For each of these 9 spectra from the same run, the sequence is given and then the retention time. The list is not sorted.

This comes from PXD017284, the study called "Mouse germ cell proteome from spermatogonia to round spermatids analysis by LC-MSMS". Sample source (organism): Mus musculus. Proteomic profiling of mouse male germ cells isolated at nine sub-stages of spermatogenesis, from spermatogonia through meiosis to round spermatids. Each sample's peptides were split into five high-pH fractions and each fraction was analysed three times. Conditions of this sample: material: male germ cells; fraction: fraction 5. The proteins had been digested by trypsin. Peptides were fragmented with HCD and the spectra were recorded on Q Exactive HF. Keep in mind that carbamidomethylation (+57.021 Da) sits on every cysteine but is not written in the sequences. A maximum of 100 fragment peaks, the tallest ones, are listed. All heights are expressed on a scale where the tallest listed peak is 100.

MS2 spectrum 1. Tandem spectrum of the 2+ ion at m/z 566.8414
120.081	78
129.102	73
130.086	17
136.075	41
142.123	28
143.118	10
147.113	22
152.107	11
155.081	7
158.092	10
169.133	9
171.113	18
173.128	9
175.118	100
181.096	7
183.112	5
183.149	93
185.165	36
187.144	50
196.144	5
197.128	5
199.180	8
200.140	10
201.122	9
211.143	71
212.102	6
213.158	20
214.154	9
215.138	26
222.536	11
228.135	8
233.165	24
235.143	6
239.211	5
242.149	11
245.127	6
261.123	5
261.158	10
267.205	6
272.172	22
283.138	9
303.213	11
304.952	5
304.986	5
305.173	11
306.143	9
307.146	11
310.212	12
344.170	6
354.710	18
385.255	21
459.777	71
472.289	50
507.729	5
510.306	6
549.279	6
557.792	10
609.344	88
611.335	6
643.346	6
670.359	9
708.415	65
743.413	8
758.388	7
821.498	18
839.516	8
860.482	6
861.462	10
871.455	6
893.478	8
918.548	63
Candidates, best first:
#1 LTPIVHSPLR, probability 0.99
Labelled peaks:
175.118 y1 +R
385.255 y3 +PL
472.289 y4 +S
609.344 y5 +H
305.173 y5++
708.415 y6 +V
354.710 y6++
821.498 y7 +I
918.548 y8 +P
459.777 y8++
510.306 y9++ +T
215.138 b2 +LT
158.092 y1-NH3
197.128 b2-H2O
187.144 a2
183.149 int(PI-CO)
185.165 int(IV-CO)
211.143 int(PI)
213.158 int(IV)
310.212 int(PIV)
tR = 40.5 min

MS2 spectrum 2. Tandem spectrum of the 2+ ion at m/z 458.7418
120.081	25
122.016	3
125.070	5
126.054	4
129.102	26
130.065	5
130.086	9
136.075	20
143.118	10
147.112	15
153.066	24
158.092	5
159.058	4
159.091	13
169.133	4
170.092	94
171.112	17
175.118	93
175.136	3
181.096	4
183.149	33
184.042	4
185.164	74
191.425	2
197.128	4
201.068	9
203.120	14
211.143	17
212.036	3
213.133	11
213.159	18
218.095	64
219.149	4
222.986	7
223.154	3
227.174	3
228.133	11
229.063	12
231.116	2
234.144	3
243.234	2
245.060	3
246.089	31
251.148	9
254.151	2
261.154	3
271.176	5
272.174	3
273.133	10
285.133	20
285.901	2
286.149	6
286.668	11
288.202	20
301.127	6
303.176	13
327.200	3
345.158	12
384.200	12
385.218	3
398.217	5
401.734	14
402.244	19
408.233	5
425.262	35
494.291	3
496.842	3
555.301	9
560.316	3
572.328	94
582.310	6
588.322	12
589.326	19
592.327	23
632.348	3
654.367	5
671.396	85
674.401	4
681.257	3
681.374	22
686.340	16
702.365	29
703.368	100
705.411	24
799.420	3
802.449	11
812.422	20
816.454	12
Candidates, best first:
#1 NMVFHLR, probability 0.99
Labelled peaks:
175.118 y1 +R
288.202 y2 +L
425.262 y3 +H
572.328 y4 +F
286.668 y4++
671.396 y5 +V
246.089 b2 +NM
345.158 b3 +V
158.092 y1-NH3
271.176 y2-NH3
408.233 y3-NH3
555.301 y4-NH3
654.367 y5-NH3
229.063 b2-NH3
218.095 a2
384.200 int(VFH)
398.217 int(FHL)
120.081 immonium F
Probable co-eluting peptide: VINWVQR (2+), giving b2 213.159, y2 303.176, b3 327.200, y3 402.244, y4 588.322, y5 702.365
tR = 41.5 min

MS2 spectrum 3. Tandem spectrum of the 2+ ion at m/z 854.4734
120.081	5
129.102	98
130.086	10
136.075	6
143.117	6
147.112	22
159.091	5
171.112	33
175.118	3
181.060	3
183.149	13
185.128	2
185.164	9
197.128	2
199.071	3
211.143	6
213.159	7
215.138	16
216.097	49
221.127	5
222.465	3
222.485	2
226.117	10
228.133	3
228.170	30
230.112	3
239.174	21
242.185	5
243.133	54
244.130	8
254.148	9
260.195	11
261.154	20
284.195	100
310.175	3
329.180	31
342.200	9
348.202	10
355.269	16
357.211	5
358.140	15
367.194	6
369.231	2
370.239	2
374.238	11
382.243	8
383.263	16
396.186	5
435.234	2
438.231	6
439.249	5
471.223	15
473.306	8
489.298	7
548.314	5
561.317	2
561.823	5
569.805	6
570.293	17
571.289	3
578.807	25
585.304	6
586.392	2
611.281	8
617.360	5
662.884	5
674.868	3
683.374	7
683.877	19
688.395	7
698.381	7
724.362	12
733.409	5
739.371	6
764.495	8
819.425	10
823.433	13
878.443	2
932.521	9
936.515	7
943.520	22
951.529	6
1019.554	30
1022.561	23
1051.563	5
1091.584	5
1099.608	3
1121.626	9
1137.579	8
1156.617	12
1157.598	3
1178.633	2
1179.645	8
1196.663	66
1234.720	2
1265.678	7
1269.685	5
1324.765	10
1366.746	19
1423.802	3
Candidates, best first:
#1 IEVPLHSLMAQTQLK, probability 0.99
Labelled peaks:
147.112 y1 +K
260.195 y2 +L
489.298 y4 +TQ
617.360 y5 +Q
688.395 y6 +A
819.425 y7 +M
932.521 y8 +L
1019.554 y9 +S
1156.617 y10 +H
578.807 y10++
1269.685 y11 +L
1366.746 y12 +P
683.877 y12++
733.409 y13++ +V
243.133 b2 +IE
342.200 b3 +V
439.249 b4 +P
1091.584 b10
129.102 y1-H2O
130.086 y1-NH3
242.185 y2-H2O
569.805 y10-H2O++
570.293 y10-NH3++
674.868 y12-H2O++
215.138 a2
348.202 int(PLH)
435.234 int(PLHS)
548.314 int(PLHSL)
tR = 68.7 min

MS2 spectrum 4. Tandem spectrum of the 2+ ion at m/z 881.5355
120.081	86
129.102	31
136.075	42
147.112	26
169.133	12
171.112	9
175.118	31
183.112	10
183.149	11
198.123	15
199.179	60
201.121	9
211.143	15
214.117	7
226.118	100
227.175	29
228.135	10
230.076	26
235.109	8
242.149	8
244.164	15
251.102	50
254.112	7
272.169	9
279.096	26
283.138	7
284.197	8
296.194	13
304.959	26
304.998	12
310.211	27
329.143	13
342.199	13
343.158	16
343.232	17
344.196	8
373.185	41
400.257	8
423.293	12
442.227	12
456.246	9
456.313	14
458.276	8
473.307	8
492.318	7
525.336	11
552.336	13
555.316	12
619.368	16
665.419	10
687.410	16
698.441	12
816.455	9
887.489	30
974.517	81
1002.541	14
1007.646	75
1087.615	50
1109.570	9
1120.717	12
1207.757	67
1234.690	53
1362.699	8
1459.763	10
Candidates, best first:
#1 ILDNVSLPLVLELPVK, probability 0.99
Labelled peaks:
147.112 y1 +K
343.232 y3 +PV
456.313 y4 +L
698.441 y6 +LE
1007.646 y9 +PLV
1120.717 y10 +L
1207.757 y11 +S
227.175 b2 +IL
342.199 b3 +D
456.246 b4 +N
555.316 b5 +V
129.102 y1-H2O
199.179 a2
310.211 int(PLV)
329.143 int(DNV)
343.158 int(LDN)
423.293 int(LPLV)
442.227 int(LDNV)
552.336 int(PLVLE)
665.419 int(PLVLEL)
tR = 85.4 min

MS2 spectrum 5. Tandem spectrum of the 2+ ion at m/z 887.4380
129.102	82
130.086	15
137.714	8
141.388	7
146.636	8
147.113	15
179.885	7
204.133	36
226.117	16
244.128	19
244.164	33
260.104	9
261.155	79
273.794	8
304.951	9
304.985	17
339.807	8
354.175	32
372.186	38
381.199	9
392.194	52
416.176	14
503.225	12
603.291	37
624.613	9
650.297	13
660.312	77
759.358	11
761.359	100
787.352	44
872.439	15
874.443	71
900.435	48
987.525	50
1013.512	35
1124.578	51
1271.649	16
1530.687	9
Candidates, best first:
#1 DKQMFHIITGPNMGGK, probability 0.99
Labelled peaks:
147.113 y1 +K
204.133 y2 +G
261.155 y3 +G
392.194 y4 +M
603.291 y6 +PN
660.312 y7 +G
761.359 y8 +T
874.443 y9 +I
987.525 y10 +I
1124.578 y11 +H
1271.649 y12 +F
244.128 b2 +DK
372.186 b3 +Q
503.225 b4 +M
650.297 b5 +F
787.352 b6 +H
900.435 b7 +I
1013.512 b8 +I
129.102 y1-H2O
130.086 y1-NH3
226.117 b2-H2O
354.175 b3-H2O
759.358 a6
872.439 a7
260.104 int(QM)
416.176 int(MFH)
tR = 52.8 min

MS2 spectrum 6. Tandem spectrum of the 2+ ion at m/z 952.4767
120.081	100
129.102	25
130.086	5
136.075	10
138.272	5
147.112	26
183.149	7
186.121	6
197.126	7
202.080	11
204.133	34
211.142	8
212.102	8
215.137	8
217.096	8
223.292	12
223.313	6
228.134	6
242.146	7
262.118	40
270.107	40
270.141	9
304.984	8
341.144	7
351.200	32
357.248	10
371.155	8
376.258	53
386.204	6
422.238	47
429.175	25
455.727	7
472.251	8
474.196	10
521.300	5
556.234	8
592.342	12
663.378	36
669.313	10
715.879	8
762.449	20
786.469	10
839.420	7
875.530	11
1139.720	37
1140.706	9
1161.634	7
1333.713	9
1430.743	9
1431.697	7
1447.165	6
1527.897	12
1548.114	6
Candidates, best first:
#1 [Gln->pyro-Glu]-QTFNPGDTNALVAAVAFGK, probability 0.99
Labelled peaks:
147.112 y1 +K
204.133 y2 +G
351.200 y3 +F
422.238 y4 +A
521.300 y5 +V
592.342 y6 +A
663.378 y7 +A
762.449 y8 +V
875.530 y9 +L
1333.713 y14
1430.743 y15 +P
715.879 y15++
474.196 b4
129.102 y1-H2O
130.086 y1-NH3
186.121 y2-H2O
212.102 int(NP)
242.146 int(VAA)
262.118 int(FN)
270.107 int(PGD)
371.155 int(PGDT)
556.234 int(PGDTNA)
120.081 immonium F
tR = 85.1 min

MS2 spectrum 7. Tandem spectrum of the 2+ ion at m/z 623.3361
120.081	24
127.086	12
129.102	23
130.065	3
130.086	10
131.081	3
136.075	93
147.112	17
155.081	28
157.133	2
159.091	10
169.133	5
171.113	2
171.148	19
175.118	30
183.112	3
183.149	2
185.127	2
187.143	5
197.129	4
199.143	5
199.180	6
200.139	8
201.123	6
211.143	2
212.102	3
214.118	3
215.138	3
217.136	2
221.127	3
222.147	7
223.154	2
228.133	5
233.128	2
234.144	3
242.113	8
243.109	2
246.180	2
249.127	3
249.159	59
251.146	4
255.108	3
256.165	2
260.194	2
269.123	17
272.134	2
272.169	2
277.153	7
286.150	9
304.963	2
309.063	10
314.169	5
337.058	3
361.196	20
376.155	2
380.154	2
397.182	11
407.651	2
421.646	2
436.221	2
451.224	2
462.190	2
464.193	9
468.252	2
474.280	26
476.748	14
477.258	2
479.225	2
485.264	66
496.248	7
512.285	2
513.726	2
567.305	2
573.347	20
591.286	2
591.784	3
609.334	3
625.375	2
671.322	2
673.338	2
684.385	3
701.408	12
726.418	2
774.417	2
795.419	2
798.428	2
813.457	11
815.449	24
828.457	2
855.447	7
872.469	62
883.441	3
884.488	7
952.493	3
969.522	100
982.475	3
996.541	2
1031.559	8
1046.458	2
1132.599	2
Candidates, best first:
#1 LYPGNQVLWR, probability 0.99
Labelled peaks:
175.118 y1 +R
361.196 y2 +W
474.280 y3 +L
573.347 y4 +V
701.408 y5 +Q
815.449 y6 +N
872.469 y7 +G
969.522 y8 +P
485.264 y8++
277.153 b2 +LY
684.385 y5-NH3
798.428 y6-NH3
855.447 y7-NH3
952.493 y8-NH3
476.748 y8-NH3++
249.159 a2
127.086 int(PG-CO)
155.081 int(PG)
200.139 int(QV-CO)
228.133 int(QV)
243.109 int(NQ)
269.123 int(PGN)
397.182 int(PGNQ)
496.248 int(PGNQV)
609.334 int(PGNQVL)
136.075 immonium Y
159.091 immonium W
tR = 60.3 min

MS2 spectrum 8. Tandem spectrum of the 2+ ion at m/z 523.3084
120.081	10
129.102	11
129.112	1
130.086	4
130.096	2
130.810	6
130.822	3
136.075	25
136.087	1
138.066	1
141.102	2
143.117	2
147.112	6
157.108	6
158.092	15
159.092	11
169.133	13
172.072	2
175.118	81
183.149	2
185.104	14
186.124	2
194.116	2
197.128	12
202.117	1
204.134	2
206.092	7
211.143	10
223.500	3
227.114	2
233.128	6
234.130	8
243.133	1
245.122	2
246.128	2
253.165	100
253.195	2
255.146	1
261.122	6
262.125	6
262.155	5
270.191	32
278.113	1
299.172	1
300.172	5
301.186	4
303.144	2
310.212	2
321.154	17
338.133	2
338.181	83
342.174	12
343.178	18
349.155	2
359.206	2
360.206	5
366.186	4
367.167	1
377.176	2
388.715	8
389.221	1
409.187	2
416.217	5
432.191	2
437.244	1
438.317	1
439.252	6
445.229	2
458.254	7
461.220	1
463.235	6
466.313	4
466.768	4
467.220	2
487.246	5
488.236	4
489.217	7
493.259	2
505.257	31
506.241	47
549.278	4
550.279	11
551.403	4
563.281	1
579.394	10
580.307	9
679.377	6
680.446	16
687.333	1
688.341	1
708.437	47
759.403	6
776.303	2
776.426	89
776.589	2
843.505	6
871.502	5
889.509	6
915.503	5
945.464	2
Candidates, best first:
#1 IRPVLEYR, probability 0.99
Labelled peaks:
175.118 y1 +R
338.181 y2 +Y
467.220 y3 +E
580.307 y4 +L
679.377 y5 +V
776.426 y6 +P
388.715 y6++
466.768 y7++ +R
270.191 b2 +IR
466.313 b4 +PV
579.394 b5 +L
708.437 b6 +E
871.502 b7 +Y
157.108 y1-H2O
158.092 y1-NH3
321.154 y2-NH3
563.281 y4-NH3
759.403 y6-NH3
915.503 y7-NH3
458.254 y7-NH3++
253.165 b2-NH3
438.317 a4
551.403 a5
680.446 a6
843.505 a7
169.133 int(PV-CO)
197.128 int(PV)
243.133 int(LE)
310.212 int(PVL)
439.252 int(PVLE)
129.112 immonium R
136.075 immonium Y
tR = 35.9 min

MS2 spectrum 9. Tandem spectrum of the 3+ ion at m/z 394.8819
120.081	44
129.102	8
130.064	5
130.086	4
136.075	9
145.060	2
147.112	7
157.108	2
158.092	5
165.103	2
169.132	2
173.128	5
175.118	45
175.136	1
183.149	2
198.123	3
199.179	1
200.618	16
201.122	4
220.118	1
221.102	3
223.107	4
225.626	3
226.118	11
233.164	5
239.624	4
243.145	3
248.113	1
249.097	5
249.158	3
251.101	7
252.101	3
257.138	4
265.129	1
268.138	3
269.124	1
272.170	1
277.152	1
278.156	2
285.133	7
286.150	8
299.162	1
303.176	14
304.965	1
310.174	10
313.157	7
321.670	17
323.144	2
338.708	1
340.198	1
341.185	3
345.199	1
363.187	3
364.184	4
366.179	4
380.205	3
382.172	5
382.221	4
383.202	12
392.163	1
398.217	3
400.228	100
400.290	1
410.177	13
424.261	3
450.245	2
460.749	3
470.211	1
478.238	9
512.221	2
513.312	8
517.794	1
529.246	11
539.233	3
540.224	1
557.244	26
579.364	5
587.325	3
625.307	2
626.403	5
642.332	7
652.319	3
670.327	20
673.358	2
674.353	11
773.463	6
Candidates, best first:
#1 SGQHFLIPQR, probability 0.99
Labelled peaks:
175.118 y1 +R
303.176 y2 +Q
400.228 y3 +P
200.618 y3++
513.312 y4 +I
773.463 y6 +FL
145.060 b2 +SG
410.177 b4 +QH
557.244 b5 +F
670.327 b6 +L
157.108 y1-H2O
158.092 y1-NH3
286.150 y2-NH3
382.221 y3-H2O
383.202 y3-NH3
392.163 b4-H2O
539.233 b5-H2O
652.319 b6-H2O
529.246 a5
642.332 a6
198.123 int(PQ-CO)
226.118 int(PQ)
257.138 int(HF-CO)
285.133 int(HF)
323.144 int(GQH)
398.217 int(HFL)
470.211 int(GQHF)
120.081 immonium F
201.122 y3++ 13C
tR = 36.5 min